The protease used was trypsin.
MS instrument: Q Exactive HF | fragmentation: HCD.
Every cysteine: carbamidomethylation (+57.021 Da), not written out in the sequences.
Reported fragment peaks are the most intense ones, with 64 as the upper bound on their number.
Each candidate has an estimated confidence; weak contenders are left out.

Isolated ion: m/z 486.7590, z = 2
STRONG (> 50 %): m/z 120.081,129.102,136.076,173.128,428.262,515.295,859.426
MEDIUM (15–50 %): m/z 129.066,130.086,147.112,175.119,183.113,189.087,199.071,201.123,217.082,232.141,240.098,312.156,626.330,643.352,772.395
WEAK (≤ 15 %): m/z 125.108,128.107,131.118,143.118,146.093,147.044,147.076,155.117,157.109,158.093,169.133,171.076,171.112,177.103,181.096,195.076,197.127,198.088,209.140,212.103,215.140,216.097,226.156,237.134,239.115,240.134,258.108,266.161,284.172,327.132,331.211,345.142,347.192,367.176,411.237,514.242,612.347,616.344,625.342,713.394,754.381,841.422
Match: LSEQSPVGR
Est. probability: 0.99
Formula: C40H69N13O15 | Calculated monoisotopic mass: 971.5036 Da | Matched intensity: 58% | Cleavages seen: 8 of 8 | Residues the ladder does not order: none
Fragment ions:
y1: 175.119
y2: 232.141
y3: 331.211
y4: 428.262
y5: 515.295
y6: 643.352
y7: 772.395
y8: 859.426
b2: 201.123
y1-H2O: 157.109
y1-NH3: 158.093
y4-NH3: 411.237
y6-H2O: 625.342
y6-NH3: 626.330
y7-H2O: 754.381
y8-H2O: 841.422
b2-H2O: 183.113
b3-H2O: 312.156
a2: 173.128
int. PV-CO: 169.133
int. SE-CO: 189.087
int. PV: 197.127
int. QS-H2O: 198.088
int. SE-H2O: 199.071
int. QS: 216.097
int. SE: 217.082
int. EQ-H2O: 240.098
int. EQ: 258.108
int. SEQ-H2O: 327.132
int. SEQ: 345.142